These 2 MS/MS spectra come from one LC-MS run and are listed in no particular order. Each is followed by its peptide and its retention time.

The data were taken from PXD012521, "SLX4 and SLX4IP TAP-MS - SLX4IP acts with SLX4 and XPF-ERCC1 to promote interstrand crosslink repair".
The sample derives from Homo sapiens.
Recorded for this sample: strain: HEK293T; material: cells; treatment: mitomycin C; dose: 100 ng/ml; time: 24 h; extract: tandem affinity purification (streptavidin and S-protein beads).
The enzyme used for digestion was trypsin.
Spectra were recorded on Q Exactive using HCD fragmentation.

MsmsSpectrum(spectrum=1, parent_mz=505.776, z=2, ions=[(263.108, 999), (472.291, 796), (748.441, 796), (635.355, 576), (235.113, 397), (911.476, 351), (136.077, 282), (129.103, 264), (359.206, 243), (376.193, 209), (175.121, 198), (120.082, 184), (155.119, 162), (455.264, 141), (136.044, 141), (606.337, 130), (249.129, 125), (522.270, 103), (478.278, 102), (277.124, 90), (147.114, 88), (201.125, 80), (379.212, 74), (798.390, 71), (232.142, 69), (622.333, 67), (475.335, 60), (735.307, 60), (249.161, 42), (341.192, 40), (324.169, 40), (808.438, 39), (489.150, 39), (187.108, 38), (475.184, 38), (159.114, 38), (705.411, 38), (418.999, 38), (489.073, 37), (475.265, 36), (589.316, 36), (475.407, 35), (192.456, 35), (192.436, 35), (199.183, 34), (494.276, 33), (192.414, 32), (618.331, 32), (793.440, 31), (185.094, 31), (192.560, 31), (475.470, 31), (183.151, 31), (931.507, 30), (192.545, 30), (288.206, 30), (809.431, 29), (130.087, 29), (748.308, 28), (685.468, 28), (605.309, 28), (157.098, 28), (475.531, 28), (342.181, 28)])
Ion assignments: 288.21: y2, 472.29: y4, 635.36: y5, 748.44: y6, 911.48: y7, 263.11: b2, 376.19: b3, 455.26: y4-NH3, 618.33: y5-NH3, 235.11: a2, 157.10: int PS-CO, 185.09: int PS, 249.13: int M[Dioxidation]L-CO, 277.12: int M[Dioxidation]L, 136.08: imm(Y)
Assignment: VM[Dioxidation]LYPSRI 90%
Eluted at 39.2 min

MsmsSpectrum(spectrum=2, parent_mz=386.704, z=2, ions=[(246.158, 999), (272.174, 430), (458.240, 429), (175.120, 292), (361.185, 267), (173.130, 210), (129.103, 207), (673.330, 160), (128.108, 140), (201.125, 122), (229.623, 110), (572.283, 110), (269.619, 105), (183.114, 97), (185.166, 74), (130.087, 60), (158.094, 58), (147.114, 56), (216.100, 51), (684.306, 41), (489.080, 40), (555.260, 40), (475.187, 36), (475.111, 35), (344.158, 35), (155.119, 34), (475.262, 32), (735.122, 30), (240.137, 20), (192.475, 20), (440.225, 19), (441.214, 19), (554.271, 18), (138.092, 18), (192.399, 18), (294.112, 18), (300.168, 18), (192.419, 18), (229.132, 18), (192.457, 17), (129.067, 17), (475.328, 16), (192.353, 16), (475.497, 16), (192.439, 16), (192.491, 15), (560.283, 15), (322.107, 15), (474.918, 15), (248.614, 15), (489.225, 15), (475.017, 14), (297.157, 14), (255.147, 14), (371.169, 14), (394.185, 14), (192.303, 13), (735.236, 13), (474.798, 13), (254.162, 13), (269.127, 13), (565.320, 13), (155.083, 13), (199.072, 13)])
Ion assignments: 175.12: y1, 246.16: y2, 361.19: y3, 458.24: y4, 229.62: y4^2+, 572.28: y5, 673.33: y6, 201.13: b2, 158.09: y1-NH3, 229.13: y2-NH3, 344.16: y3-NH3, 440.23: y4-H2O, 441.21: y4-NH3, 555.26: y5-NH3, 183.11: b2-H2O, 297.16: b3-H2O, 173.13: a2, 216.10: int TN
Assignment: VTNPN[Deamidated]AR 99%
Eluted at 4.0 min